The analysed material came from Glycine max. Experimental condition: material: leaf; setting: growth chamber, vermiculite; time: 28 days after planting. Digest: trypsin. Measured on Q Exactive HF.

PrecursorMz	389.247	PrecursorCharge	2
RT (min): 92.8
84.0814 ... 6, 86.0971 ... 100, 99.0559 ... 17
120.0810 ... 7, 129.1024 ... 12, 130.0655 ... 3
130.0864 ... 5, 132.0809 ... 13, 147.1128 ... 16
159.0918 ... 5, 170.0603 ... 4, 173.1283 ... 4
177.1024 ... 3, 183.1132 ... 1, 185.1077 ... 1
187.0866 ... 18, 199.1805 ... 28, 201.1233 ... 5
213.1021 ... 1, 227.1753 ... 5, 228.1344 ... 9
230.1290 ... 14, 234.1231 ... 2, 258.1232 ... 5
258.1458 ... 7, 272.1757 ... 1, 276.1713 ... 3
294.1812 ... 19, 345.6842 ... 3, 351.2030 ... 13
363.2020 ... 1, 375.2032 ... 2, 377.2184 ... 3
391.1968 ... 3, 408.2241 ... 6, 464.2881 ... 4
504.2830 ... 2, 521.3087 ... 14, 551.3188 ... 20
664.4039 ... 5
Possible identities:
- LLSLGFK (99%)
Mods: none
Elemental formula: C38H64N8O9
Calculated monoisotopic mass: 776.4796 Da
Bond coverage: 6 of 6
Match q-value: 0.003
Order not fixed by the main ion series: none
Fragment matches:
84.0814 ... 6 "K-NH3 immonium", 86.0971 ... 100 "L/I immonium", 99.0559 ... 17 "n/a"
120.0810 ... 7 "F immonium", 129.1024 ... 12 "y(1)-H2O", 130.0655 ... 3 "n/a"
130.0864 ... 5 "y(1)-NH3", 132.0809 ... 13 "n/a", 147.1128 ... 16 "y(1)"
159.0918 ... 5 "n/a", 170.0603 ... 4 "n/a", 173.1283 ... 4 "internal-LS-CO"
177.1024 ... 3 "n/a", 183.1132 ... 1 "internal-LS-H2O", 185.1077 ... 1 "n/a"
187.0866 ... 18 "n/a", 199.1805 ... 28 "a(2)", 201.1233 ... 5 "internal-LS"
213.1021 ... 1 "n/a", 227.1753 ... 5 "b(2)", 228.1344 ... 9 "n/a"
230.1290 ... 14 "n/a", 234.1231 ... 2 "n/a", 258.1232 ... 5 "n/a"
258.1458 ... 7 "internal-SLG", 272.1757 ... 1 "n/a", 276.1713 ... 3 "y(2)-H2O"
294.1812 ... 19 "y(2)", 345.6842 ... 3 "n/a", 351.2030 ... 13 "y(3)"
363.2020 ... 1 "n/a", 375.2032 ... 2 "n/a", 377.2184 ... 3 "n/a"
391.1968 ... 3 "n/a", 408.2241 ... 6 "n/a", 464.2881 ... 4 "y(4)"
504.2830 ... 2 "n/a", 521.3087 ... 14 "n/a", 551.3188 ... 20 "y(5)"
664.4039 ... 5 "y(6)"